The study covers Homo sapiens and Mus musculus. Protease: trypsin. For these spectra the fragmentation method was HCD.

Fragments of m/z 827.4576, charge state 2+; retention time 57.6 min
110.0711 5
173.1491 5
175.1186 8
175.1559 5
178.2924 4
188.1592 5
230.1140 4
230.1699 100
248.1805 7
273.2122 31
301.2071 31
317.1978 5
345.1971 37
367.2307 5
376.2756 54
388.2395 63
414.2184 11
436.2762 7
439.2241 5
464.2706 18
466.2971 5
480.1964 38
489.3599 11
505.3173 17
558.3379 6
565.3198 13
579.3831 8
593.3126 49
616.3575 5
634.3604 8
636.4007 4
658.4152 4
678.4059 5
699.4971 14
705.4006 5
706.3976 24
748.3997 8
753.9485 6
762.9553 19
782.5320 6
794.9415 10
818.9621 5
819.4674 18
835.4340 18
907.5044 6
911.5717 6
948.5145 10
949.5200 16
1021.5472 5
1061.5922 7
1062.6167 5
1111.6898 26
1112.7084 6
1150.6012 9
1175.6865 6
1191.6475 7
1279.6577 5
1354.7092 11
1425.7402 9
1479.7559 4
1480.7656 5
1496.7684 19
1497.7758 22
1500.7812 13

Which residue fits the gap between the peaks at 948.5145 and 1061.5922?
Observed difference: 113.0777. Matching residue: leucine or isoleucine (L/I). Residue mass: 113.0841.

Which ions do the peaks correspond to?
376.2756 → y1+ +K[+229.1629]
505.3173 → y2+ +E
634.3604 → y3+ +E
748.3997 → y4+ +N
835.4340 → y5+ +S
948.5145 → y6+ +L
1061.5922 → y7+ +I
301.2071 → b1+ +[+229.1629]-A
464.2706 → b2+ +Y
593.3126 → b3+ +E
706.3976 → b4+ +I
273.2122 → a1+
436.2762 → a2+
565.3198 → a3+
678.4059 → a4+
230.1699 → intact tag

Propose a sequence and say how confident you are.
[+229.1629]-AYEILSNEEK[+229.1629]
Estimated confidence: almost certain

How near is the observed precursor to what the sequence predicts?
The error is -1.2 ppm, given a calculated m/z of 827.4586.